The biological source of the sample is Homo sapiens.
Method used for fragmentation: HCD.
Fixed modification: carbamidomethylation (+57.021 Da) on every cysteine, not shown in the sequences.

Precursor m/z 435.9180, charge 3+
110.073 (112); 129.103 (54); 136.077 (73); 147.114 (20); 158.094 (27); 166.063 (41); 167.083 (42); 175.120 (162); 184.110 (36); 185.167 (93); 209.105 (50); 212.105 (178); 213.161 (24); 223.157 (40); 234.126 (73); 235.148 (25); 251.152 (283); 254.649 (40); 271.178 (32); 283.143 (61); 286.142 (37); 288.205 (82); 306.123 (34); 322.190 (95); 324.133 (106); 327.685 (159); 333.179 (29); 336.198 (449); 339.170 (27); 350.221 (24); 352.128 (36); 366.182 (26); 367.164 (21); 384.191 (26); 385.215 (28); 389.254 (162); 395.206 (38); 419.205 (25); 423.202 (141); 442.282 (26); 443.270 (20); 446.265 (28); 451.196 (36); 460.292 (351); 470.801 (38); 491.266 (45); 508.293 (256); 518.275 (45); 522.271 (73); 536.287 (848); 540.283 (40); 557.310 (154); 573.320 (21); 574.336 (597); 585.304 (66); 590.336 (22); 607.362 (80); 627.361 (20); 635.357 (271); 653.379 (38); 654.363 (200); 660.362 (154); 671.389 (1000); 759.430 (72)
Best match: LHADVVPNATIR [secure]
Mods: none
Chemical formula: C57H96N18O17
Calculated mass: 1304.7201 Da
Share of listed intensity explained: 82%
Cleavages seen: 9 of 11
Order not fixed by the main ion series: L1-H2, D4-V5
Marked peaks: 110.073 = Imm-H, 158.094 = y1-NH3, 175.120 = y1, 184.110 = int. PN-CO, 209.105 = int. HA, 212.105 = int. PN, 223.157 = a2, 251.152 = b2, 271.178 = y2-NH3, 283.143 = int. PNA, 286.142 = int. ADV, 288.205 = y2, 322.190 = b3, 324.133 = int. HAD, 327.685 = y6-NH3^2+, 336.198 = y6^2+, 384.191 = int. PNAT, 385.215 = int. ADVV, 389.254 = y3, 419.205 = b4-H2O, 423.202 = int. HADV, 442.282 = y4-H2O, 460.292 = y4, 508.293 = a5, 518.275 = b5-H2O, 536.287 = b5, 557.310 = y5-NH3, 574.336 = y5, 607.362 = a6, 635.357 = b6, 653.379 = y6-H2O, 654.363 = y6-NH3, 671.389 = y6